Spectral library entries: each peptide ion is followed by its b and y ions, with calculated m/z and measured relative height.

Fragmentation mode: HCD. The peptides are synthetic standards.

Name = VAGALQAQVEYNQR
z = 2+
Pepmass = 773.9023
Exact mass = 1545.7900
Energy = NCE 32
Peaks
175.119   30 [y1];
228.134   29 [b3];
299.171   33 [b4];
580.284   32 [y4];
709.326   44 [y5];
808.395   32 [y6];
936.453   39 [y7];
1007.490   100 [y8];
1135.549   64 [y9];
1248.633   23 [y10]

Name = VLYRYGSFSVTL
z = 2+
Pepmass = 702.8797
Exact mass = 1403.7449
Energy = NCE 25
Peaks
132.102   6 [y1];
213.160   11 [b2];
233.150   100 [y2];
332.218   4 [y3];
376.223   1 [b3];
419.250   3 [y4];
493.758   3 [b8++];
515.272   1 [y9++];
532.324   5 [b4];
537.274   18 [b9++];
566.318   1 [y5];
586.809   7 [b10++];
596.803   1 [y10++];
637.332   51 [b11++];
653.346   1 [y11++];
653.350   1 [y6];
695.388   3 [b5];
710.372   1 [y7];
752.409   5 [b6];
839.441   6 [b7];
873.435   1 [y8];
986.509   16 [b8];
1029.536   2 [y9];
1073.542   31 [b9];
1172.610   89 [b10];
1192.600   10 [y10];
1273.658   6 [b11];
1305.684   1 [y11]

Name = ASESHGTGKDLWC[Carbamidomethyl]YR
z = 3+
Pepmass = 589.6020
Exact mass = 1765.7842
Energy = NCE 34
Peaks
159.076   28 [b2];
175.119   43 [y1];
288.119   4 [b3];
338.182   17 [y2];
399.192   8 [y5++];
485.715   15 [b10++];
498.213   71 [y3];
512.210   7 [b5];
542.257   8 [b11++];
549.263   7 [y8++];
569.231   7 [b6];
628.298   35 [y10++];
670.279   8 [b7];
684.292   100 [y4];
696.828   38 [y11++];
727.301   7 [b8];
740.344   25 [y12++];
797.376   54 [y5];
804.865   17 [y13++];
848.381   19 [y14++];
912.403   61 [y6];
1097.520   12 [y8];
1198.567   11 [y9];
1255.589   16 [y10]

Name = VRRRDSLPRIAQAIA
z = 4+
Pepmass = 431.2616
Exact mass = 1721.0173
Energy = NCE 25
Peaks
203.139   1 [y2];
284.693   4 [b4++];
342.207   1 [b5++];
412.278   1 [b3];
440.937   1 [b11+++];
442.265   1 [b7++];
483.623   23 [b12+++];
507.302   100 [b13+++];
544.997   31 [b14+++];
724.931   1 [b12++];
760.450   3 [b13++]

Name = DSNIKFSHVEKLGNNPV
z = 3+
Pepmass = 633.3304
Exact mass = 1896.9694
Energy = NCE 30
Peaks
118.086   1 [y1];
203.066   4 [b2];
215.139   100 [y2];
317.109   11 [b3];
329.182   3 [y3];
430.193   7 [b4];
443.225   1 [y4];
465.227   10 [b8++];
485.272   1 [y9++];
514.762   3 [b9++];
553.801   2 [y10++];
579.283   5 [b10++];
597.317   1 [y11++];
613.330   1 [y6];
643.330   4 [b11++];
670.852   2 [y12++];
699.872   3 [b12++];
705.357   3 [b6];
728.383   4 [b13++];
734.899   8 [y13++];
741.425   3 [y7];
785.405   16 [b14++];
791.441   3 [y14++];
792.389   3 [b7];
842.426   24 [b15++];
848.462   2 [y15++];
870.468   6 [y8];
929.448   4 [b8];
969.536   4 [y9];
1028.516   2 [b9];
1157.559   2 [b10];
1193.627   1 [y11]

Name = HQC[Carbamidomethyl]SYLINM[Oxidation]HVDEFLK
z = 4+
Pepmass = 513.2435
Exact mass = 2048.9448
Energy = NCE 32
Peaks
147.113   82 [y1];
204.136   4 [y3++];
257.097   6 [b4++];
260.197   35 [y2];
266.125   57 [b2];
326.171   4 [y5++];
407.265   12 [y3];
426.155   23 [b3];
444.235   18 [y7++];
513.187   91 [b4];
517.752   19 [y8++];
536.308   10 [y4];
542.273   5 [y13+++];
574.774   100 [y9++];
631.316   90 [y10++];
651.335   22 [y5];
676.251   69 [b5];
687.858   52 [y11++];
750.403   29 [y6];
769.390   8 [y12++];
789.335   26 [b6];
887.462   39 [y7];
1034.498   8 [y8];
1148.541   12 [y9]

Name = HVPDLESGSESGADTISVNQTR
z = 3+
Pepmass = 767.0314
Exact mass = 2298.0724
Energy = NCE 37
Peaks
175.119   16 [y1];
237.135   38 [b2];
276.167   3 [y2];
404.225   8 [y3];
449.214   3 [b4];
518.268   26 [y4];
562.298   11 [b5];
617.337   18 [y5];
691.341   13 [b6];
704.369   100 [y6];
778.373   4 [b7];
817.453   28 [y7];
835.394   11 [b8];
918.500   18 [y8];
922.427   8 [b9];
1033.527   23 [y9];
1051.469   13 [b10];
1104.564   3 [y10];
1138.501   3 [b11];
1161.586   8 [y11];
1195.523   6 [b12];
1248.618   3 [y12];
1266.560   3 [b13]